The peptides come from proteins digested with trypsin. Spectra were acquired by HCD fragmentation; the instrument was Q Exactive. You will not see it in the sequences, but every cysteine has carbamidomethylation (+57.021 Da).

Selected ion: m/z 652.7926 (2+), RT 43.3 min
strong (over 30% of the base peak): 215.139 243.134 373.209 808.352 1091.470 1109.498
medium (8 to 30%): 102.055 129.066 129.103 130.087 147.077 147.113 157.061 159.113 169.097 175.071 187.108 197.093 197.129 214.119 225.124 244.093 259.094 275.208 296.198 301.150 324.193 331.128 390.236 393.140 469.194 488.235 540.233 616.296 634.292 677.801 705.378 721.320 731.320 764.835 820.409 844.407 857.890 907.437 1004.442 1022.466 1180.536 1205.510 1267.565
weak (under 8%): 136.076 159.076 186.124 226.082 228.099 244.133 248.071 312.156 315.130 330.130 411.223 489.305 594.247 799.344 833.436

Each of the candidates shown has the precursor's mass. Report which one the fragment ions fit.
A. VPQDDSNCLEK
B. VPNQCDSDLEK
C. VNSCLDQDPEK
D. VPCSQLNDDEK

Answer: C

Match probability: 0.99
Fragment annotation: {"102.055": "E immonium", "129.103": "y1-H2O", "130.087": "y1-NH3", "147.113": "y1", "186.124": "a2", "197.093": "b2-NH3", "214.119": "b2", "301.150": "b3", "373.209": "y3", "488.235": "y4", "616.296": "y5", "731.320": "y6", "799.344": "b7-H2O", "844.407": "y7", "1004.442": "y8", "1091.470": "y9", "1205.510": "y10"}